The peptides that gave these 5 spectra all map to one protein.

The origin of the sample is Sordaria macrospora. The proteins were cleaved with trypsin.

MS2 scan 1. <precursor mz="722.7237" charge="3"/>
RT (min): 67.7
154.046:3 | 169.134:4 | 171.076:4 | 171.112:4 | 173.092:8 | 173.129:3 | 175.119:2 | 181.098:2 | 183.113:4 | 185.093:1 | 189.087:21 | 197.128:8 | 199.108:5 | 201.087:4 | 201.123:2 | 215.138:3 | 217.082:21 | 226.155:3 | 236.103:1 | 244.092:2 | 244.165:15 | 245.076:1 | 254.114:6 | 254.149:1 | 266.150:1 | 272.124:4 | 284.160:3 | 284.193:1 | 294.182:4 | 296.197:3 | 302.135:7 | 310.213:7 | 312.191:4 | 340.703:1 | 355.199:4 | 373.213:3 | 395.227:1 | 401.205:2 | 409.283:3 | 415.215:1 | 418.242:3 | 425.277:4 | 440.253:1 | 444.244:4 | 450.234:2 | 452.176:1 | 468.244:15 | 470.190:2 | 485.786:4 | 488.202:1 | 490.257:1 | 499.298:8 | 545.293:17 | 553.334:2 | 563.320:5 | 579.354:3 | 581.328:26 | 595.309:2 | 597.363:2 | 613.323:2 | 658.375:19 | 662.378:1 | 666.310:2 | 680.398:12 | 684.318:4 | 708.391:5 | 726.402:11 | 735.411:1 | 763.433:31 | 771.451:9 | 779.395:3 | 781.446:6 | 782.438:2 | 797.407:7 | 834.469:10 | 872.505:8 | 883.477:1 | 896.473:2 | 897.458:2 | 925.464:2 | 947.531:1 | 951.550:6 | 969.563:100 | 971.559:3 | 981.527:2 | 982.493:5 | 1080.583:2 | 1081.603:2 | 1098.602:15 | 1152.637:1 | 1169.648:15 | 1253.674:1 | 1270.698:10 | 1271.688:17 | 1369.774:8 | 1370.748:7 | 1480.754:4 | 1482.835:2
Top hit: SEPSSPVIVTAEPTIITAEPK [very high, 99%]
Fragment ions:
* 169.134 = int. PV-CO
* 171.112 = int. PT-CO
* 173.092 = int. TA
* 173.129 = int. VT-CO
* 181.098 = int. PT-H2O
* 183.113 = int. VT-H2O
* 185.093 = int. PS
* 189.087 = a2
* 197.128 = int. PV
* 199.108 = int. PT
* 201.087 = int. AE
* 201.123 = int. VT
* 215.138 = int. TI
* 217.082 = b2
* 226.155 = y2-H2O
* 244.165 = y2
* 254.114 = int. PSS-H2O
* 266.150 = int. SPV-H2O
* 272.124 = int. PSS
* 284.160 = int. SPV
* 294.182 = int. PTI-H2O
* 302.135 = int. TAE
* 310.213 = int. PVI
* 312.191 = int. PTI
* 355.199 = y3-H2O
* 373.213 = y3
* 401.205 = int. VTAE
* 409.283 = int. PVIV
* 425.277 = int. PTII
* 444.244 = y4
* 468.244 = int. PSSPV
* 470.190 = b5-H2O
* 488.202 = b5
* 545.293 = y5
* 581.328 = int. PSSPVI
* 597.363 = int. PTIITA
* 658.375 = y6
* 666.310 = b7-H2O
* 684.318 = b7
* 771.451 = y7
* 779.395 = b8-H2O
* 782.438 = y15-H2O 2+
* 797.407 = b8
* 872.505 = y8
* 896.473 = b9
* 951.550 = y9-H2O
* 969.563 = y9
* 1080.583 = y10-H2O
* 1098.602 = y10
* 1152.637 = y11-NH3
* 1169.648 = y11
* 1253.674 = y12-NH3
* 1270.698 = y12
* 1369.774 = y13
* 1482.835 = y14

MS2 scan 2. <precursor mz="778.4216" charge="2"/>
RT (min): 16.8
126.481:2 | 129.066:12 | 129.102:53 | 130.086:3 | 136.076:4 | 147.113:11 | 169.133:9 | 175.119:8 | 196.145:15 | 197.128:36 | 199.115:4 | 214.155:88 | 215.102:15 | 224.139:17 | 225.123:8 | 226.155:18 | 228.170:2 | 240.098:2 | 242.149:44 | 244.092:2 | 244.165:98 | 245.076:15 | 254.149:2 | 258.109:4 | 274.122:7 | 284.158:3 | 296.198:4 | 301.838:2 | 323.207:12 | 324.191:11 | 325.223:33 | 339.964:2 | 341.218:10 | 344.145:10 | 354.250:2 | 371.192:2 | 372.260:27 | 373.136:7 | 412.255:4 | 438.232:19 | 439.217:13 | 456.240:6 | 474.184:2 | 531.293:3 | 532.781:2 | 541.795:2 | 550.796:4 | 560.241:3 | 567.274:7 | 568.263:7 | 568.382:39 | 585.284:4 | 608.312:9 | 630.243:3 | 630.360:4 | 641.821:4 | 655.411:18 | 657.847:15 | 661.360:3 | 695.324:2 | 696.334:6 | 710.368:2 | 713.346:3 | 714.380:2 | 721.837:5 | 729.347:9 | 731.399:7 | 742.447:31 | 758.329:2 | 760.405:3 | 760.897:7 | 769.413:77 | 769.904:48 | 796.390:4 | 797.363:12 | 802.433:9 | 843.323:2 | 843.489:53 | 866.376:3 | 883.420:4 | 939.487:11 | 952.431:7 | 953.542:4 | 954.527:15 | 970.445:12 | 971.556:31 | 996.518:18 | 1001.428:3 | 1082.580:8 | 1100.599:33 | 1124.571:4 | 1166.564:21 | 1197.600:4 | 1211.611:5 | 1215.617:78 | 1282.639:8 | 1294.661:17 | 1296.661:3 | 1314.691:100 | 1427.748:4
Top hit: QIVDEQTSSPVKPK [very high, 99%]
Fragment ions:
* 129.102 = y1-H2O
* 130.086 = y1-NH3
* 147.113 = y1
* 169.133 = int. PV-CO
* 197.128 = int. PV
* 214.155 = a2
* 215.102 = int. VD
* 224.139 = b2-H2O
* 225.123 = b2-NH3
* 226.155 = y2-H2O
* 228.170 = int. VK
* 240.098 = int. EQ-H2O
* 242.149 = b2
* 244.165 = y2
* 245.076 = int. DE
* 258.109 = int. EQ
* 284.158 = int. SPV
* 323.207 = b3-H2O
* 324.191 = b3-NH3
* 325.223 = int. PVK
* 341.218 = b3
* 344.145 = int. VDE
* 354.250 = y3-H2O
* 371.192 = int. SSPV
* 372.260 = y3
* 373.136 = int. DEQ
* 412.255 = int. SPVK
* 438.232 = b4-H2O
* 439.217 = b4-NH3
* 456.240 = b4
* 474.184 = int. DEQT
* 541.795 = y10-H2O 2+
* 550.796 = y10 2+
* 567.274 = b5-H2O
* 568.263 = b5-NH3
* 568.382 = y5
* 585.284 = b5
* 608.312 = y11 2+
* 655.411 = y6
* 657.847 = y12 2+
* 695.324 = b6-H2O
* 713.346 = b6
* 714.380 = y13 2+
* 742.447 = y7
* 769.413 = parent-H2O 2+
* 769.904 = parent-NH3 2+
* 796.390 = b7-H2O
* 797.363 = b7-NH3
* 843.489 = y8
* 883.420 = b8-H2O
* 953.542 = y9-H2O
* 954.527 = y9-NH3
* 970.445 = b9-H2O
* 971.556 = y9
* 1082.580 = y10-H2O
* 1100.599 = y10
* 1166.564 = b11-H2O
* 1197.600 = y11-H2O
* 1215.617 = y11
* 1294.661 = b12-H2O
* 1296.661 = y12-H2O
* 1314.691 = y12
* 1427.748 = y13
Further peaks fit a co-eluting peptide: LC[+57.0215]ASQGHATVQIDR [z=2] - y1 175.119, b2 274.122, y6 731.399, y9 996.518, y10 1124.571, y11 1211.611, y12 1282.639

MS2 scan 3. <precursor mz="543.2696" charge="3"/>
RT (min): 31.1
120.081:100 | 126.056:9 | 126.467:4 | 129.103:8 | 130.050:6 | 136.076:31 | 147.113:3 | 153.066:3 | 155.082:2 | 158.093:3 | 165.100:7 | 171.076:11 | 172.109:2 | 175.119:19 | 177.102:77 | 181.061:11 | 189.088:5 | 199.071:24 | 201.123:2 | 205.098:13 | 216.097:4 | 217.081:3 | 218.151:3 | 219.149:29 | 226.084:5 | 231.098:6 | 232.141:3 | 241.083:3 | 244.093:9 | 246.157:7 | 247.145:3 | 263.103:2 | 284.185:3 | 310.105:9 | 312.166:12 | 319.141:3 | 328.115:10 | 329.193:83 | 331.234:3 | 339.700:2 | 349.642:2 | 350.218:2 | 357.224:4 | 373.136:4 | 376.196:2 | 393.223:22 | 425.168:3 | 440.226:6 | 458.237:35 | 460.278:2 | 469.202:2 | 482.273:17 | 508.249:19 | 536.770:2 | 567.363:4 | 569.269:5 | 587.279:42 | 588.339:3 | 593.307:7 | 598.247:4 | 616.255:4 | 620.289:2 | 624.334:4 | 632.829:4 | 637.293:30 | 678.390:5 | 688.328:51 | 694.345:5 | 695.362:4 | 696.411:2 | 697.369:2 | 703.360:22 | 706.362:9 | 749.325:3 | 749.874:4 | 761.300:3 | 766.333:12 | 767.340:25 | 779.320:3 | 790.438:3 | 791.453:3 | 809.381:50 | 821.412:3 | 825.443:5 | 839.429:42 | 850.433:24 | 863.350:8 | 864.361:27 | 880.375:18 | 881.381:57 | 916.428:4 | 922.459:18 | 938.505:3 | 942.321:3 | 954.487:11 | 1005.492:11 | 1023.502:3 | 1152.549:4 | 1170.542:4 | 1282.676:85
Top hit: ESEPLRDITEEPGR [very high, 99%]
Fragment ions:
* 158.093 = y1-NH3
* 165.100 = y3 2+
* 175.119 = y1
* 189.088 = a2
* 199.071 = b2-H2O
* 217.081 = b2
* 232.141 = y2
* 312.166 = y3-NH3
* 328.115 = b3-H2O
* 329.193 = y3
* 425.168 = b4-H2O
* 440.226 = y4-H2O
* 458.237 = y4
* 482.273 = int. PLRD
* 536.770 = y9 2+
* 569.269 = y5-H2O
* 587.279 = y5
* 593.307 = y10 2+
* 632.829 = y11-H2O 2+
* 688.328 = y6
* 694.345 = b6-H2O
* 706.362 = y12 2+
* 749.874 = y13 2+
* 809.381 = b7-H2O
* 916.428 = y8
* 922.459 = b8-H2O
* 1023.502 = b9-H2O
* 1152.549 = b10-H2O
* 1282.676 = y11
Further peaks fit a co-eluting peptide: EKDNEYFDQELAK [z=3] - y1 147.113, y2 218.151, y3 331.234, y4 460.278, y5 588.339, b5 616.255, y6 703.360, b6 779.320, y7 850.433

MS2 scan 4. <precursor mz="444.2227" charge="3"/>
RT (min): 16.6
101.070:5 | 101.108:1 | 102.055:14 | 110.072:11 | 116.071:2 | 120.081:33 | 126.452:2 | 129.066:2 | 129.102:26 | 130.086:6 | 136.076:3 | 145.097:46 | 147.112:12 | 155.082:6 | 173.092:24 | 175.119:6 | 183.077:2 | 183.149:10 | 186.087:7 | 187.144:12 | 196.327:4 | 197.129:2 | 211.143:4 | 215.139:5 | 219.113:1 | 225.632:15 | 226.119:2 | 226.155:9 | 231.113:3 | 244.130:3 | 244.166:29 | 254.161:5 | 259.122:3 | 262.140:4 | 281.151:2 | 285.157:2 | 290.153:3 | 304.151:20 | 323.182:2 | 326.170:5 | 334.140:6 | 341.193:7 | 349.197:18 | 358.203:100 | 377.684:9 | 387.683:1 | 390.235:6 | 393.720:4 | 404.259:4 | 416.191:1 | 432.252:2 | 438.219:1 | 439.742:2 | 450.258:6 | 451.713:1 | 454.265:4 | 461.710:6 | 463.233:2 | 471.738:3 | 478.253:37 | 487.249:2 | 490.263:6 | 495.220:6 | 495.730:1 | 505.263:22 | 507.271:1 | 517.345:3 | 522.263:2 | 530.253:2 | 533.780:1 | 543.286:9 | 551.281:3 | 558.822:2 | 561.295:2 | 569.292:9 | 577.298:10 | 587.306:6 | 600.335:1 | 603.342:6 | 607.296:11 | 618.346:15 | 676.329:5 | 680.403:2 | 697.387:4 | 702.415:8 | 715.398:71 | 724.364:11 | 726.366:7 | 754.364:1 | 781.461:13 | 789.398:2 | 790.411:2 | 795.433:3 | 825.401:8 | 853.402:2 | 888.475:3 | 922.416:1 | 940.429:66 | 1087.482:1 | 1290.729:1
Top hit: RPSHEFADFPK [very high, 99%]
Fragment ions:
* 101.108 = imm(K)
* 102.055 = imm(E)
* 110.072 = imm(H)
* 120.081 = imm(F)
* 129.102 = y1-H2O
* 130.086 = y1-NH3
* 147.112 = y1
* 226.155 = y2-H2O
* 231.113 = b4-NH3 2+
* 244.166 = y2
* 254.161 = b2
* 304.151 = b5 2+
* 323.182 = b3-H2O
* 334.140 = int. FAD
* 341.193 = b3
* 377.684 = b6 2+
* 438.219 = parent-H2O 3+
* 450.258 = a4
* 461.710 = b8-H2O 2+
* 478.253 = b4
* 530.253 = y9-H2O 2+
* 577.298 = y5
* 607.296 = b5
* 724.364 = y6
* 726.366 = a6
* 754.364 = b6
* 825.401 = b7
* 853.402 = y7
* 922.416 = b8-H2O
* 940.429 = b8

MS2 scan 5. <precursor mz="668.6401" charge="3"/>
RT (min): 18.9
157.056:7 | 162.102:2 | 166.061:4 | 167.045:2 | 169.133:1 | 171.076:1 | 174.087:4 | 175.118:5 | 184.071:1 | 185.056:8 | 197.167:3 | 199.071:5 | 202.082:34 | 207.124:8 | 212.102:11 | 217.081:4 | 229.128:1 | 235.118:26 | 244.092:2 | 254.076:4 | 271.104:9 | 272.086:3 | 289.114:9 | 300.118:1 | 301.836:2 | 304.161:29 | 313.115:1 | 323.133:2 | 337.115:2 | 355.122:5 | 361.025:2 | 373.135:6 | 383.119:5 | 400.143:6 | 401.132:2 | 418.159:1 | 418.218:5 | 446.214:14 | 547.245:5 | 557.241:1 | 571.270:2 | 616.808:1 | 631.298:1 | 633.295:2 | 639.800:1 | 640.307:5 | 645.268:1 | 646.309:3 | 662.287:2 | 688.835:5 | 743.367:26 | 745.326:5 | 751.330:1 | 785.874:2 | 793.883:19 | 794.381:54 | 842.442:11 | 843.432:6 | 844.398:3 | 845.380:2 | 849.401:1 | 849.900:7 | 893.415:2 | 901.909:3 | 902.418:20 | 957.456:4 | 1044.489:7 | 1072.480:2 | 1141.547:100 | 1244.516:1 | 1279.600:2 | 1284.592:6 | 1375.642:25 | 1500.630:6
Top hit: SNSEPNPHPSDVPVQDER [very high, 99%]
Fragment ions:
* 174.087 = a2
* 175.118 = y1
* 184.071 = b2-H2O
* 185.056 = b2-NH3
* 199.071 = int. SE-H2O
* 202.082 = b2
* 207.124 = int. PH-CO
* 212.102 = int. PN
* 217.081 = int. SE
* 235.118 = int. PH
* 244.092 = int. QD
* 271.104 = b3-H2O
* 272.086 = b3-NH3
* 289.114 = b3
* 300.118 = int. PSD
* 304.161 = y2
* 355.122 = int. QDE-H2O
* 373.135 = int. QDE
* 400.143 = b4-H2O
* 401.132 = b4-NH3
* 418.159 = b4
* 446.214 = int. PNPH
* 547.245 = y4
* 571.270 = y10 2+
* 631.298 = y11-NH3 2+
* 633.295 = int. PHPSDV
* 639.800 = y11 2+
* 646.309 = y5
* 743.367 = y6
* 793.883 = y14 2+
* 842.442 = y7
* 849.401 = y15-H2O 2+
* 849.900 = y15-NH3 2+
* 893.415 = y16-NH3 2+
* 901.909 = y16 2+
* 957.456 = y8
* 1044.489 = y9
* 1141.547 = y10
* 1244.516 = b12-NH3
* 1375.642 = y12

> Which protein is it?
Involucrin repeat protein (SMACR_04816, A0A8S8ZXQ8).